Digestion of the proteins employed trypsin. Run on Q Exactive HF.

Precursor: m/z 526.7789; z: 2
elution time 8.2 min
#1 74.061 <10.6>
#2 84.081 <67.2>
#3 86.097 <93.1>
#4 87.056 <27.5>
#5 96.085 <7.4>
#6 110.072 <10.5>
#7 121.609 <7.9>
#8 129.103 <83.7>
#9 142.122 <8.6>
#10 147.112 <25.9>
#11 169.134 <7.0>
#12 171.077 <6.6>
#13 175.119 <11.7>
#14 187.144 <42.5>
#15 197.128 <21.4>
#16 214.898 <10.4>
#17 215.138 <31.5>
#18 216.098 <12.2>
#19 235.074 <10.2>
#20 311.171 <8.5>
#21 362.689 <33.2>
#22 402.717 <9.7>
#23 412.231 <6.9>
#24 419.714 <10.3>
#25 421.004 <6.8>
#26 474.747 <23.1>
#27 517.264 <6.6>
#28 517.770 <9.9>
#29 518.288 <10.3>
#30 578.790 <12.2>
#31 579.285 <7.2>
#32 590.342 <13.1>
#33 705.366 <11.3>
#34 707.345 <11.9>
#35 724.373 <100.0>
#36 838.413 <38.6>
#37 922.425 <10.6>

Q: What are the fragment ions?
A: {"imm T": 74.061, "imm K-NH3": 84.081, "imm L/I": 86.097, "imm N": 87.056, "imm H": 110.072, "y1-H2O": 129.103, "y1": 147.112, "a2": 187.144, "b2-H2O": 197.128, "b2": 215.138, "int TN": 216.098, "b3-H2O": 311.171, "y6^2+": 362.689, "y3": 412.231, "y7^2+": 419.714, "prec-H2O^2+": 517.770, "y6-NH3": 707.345, "y6": 724.373, "y7": 838.413, "y8-NH3": 922.425}

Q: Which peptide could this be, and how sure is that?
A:
1. LTNPTNHQK - 0.98

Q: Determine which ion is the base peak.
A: m/z 724.373: y6, the last 6 residues (PTNHQK), charge 1+.